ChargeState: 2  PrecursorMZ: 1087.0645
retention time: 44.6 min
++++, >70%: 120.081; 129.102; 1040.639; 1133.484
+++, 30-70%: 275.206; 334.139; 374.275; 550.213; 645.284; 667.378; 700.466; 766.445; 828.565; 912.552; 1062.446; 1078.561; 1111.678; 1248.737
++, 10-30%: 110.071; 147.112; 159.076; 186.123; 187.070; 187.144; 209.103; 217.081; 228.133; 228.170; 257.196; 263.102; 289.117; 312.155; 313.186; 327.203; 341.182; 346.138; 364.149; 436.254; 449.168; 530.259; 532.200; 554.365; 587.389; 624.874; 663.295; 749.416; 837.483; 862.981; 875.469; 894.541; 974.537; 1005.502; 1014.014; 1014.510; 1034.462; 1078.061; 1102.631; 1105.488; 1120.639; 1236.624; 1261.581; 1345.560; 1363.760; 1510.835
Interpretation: DAFDTLFDHAPDKLNVVKK
Confidence: firm
PTMs: none
Formula: C99H153N25O30
Precursor mass error: -3.3 ppm
Backbone bonds with an ion: 15 of 18
Organism: Homo sapiens
Peak assignments: 110.071 (imm H); 120.081 (imm F); 129.102 (y1-H2O+); 147.112 (y1+); 159.076 (a2+); 187.070 (b2+); 209.103 (int. HA); 217.081 (int. DT); 228.133 (int. LN); 228.170 (int. VK); 257.196 (y2-H2O+); 263.102 (int. FD); 275.206 (y2+); 313.186 (int. NVV); 327.203 (int. LNV); 334.139 (b3+); 341.182 (int. PDK); 346.138 (int. FDT-H2O); 364.149 (int. FDT); 374.275 (y3+); 449.168 (b4+); 532.200 (b5-H2O+); 550.213 (b5+); 587.389 (y5+); 624.874 (y11++); 645.284 (b6-H2O+); 663.295 (b6+); 667.378 (int. PDKLNV); 700.466 (y6+); 828.565 (y7+); 862.981 (y15++); 1005.502 (b18-NH3++); 1014.014 (b18++); 1014.510 (b18++ isotope); 1040.639 (y9+); 1062.446 (b9+); 1078.061 (prec-H2O++); 1078.561 (prec-NH3++); 1105.488 (a10+); 1111.678 (y10+); 1133.484 (b10+); 1248.737 (y11+); 1345.560 (b12+); 1363.760 (y12+); 1510.835 (y13+)

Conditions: The biological material was derived from Homo sapiens. Proteins were subjected to digestion with trypsin. Spectra were acquired by HCD fragmentation.